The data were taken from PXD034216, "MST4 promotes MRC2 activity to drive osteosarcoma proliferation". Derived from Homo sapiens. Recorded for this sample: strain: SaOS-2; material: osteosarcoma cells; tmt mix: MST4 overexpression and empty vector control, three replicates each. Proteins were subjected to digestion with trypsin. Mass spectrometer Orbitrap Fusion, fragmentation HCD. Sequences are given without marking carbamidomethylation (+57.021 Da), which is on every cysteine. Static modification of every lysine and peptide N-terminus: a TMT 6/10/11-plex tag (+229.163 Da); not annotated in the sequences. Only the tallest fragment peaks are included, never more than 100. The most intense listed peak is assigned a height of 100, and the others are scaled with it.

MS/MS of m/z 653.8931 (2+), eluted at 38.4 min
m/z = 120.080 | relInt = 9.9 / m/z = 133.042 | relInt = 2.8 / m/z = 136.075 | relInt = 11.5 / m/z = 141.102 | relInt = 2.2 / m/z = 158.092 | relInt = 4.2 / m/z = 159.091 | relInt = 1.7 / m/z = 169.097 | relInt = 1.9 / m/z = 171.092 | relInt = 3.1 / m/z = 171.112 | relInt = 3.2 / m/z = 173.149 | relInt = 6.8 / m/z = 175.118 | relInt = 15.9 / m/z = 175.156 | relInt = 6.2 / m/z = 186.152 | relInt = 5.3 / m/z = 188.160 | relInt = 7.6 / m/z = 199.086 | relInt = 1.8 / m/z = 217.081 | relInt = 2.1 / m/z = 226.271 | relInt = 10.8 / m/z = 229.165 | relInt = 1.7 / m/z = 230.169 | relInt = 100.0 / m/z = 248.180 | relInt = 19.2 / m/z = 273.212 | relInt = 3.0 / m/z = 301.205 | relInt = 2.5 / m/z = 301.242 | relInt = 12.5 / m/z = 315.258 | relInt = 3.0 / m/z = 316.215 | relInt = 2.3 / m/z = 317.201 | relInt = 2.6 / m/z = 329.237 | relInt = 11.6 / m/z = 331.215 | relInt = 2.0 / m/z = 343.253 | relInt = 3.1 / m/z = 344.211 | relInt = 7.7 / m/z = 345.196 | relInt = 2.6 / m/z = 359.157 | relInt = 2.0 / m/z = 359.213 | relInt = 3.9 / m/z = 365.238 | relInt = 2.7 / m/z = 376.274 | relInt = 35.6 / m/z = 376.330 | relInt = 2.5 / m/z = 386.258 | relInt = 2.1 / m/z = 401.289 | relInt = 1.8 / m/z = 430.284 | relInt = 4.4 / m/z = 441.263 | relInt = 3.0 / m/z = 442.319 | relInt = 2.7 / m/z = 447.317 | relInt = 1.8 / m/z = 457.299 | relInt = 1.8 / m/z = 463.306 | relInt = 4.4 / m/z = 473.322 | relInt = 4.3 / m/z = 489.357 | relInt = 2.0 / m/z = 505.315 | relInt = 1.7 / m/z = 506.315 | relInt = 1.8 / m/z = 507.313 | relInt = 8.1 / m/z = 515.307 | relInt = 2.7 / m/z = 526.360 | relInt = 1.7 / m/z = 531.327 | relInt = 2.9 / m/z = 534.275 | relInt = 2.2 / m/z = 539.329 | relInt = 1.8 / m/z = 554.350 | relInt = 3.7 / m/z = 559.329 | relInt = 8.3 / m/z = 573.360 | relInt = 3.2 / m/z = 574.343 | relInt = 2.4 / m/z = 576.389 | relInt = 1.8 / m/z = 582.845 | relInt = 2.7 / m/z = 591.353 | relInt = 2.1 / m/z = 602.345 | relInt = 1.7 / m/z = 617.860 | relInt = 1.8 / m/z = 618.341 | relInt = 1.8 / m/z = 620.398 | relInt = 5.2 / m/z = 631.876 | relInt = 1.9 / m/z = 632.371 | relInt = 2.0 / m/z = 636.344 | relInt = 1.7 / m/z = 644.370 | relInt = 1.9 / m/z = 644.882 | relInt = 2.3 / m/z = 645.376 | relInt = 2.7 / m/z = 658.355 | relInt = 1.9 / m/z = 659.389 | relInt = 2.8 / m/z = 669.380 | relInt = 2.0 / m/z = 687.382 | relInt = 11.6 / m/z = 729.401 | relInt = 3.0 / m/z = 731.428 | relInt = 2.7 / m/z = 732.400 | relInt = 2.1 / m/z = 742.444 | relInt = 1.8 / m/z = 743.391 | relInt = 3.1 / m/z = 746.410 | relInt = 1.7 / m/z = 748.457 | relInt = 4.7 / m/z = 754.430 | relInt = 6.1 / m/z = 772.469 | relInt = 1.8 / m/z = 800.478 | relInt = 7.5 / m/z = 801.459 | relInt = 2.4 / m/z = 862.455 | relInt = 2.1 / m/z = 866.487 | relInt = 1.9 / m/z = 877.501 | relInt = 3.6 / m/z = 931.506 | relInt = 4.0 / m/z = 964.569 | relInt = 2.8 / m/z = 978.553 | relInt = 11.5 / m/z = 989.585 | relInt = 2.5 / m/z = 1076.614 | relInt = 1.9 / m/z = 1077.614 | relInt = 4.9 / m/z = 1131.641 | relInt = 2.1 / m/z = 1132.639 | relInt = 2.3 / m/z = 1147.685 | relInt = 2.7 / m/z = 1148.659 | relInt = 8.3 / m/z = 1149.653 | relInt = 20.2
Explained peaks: 376.274 = y1+ +K; 507.313 = y2+ +M; 620.398 = y3+ +L; 748.457 = y4+ +Q; 877.501 = y5+ +E; 978.553 = y6+ +T; 329.237 = b1+ +V; 430.284 = b2+ +T; 559.329 = b3+ +E; 687.382 = b4+ +Q; 800.478 = b5+ +L; 931.506 = b6+ +M; 731.428 = y4-NH3+; 669.380 = b4-H2O+; 301.242 = a1+; 531.327 = a3+; 659.389 = a4+; 772.469 = a5+; 644.882 = precursor-H2O++; 645.376 = precursor-NH3++; 359.157 = int TEQ; 230.169 = intact tag
Rank 1: VTEQLMK
Estimated confidence: fairly confident
Molecular formula: C52[13C]8H105N11[15N]2O16S
Intensity explained: 46%
Cleavages seen: 6 of 6
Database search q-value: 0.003
Protein: Signal-induced proliferation-associated 1-like protein 1 (SIPA1L1, O43166)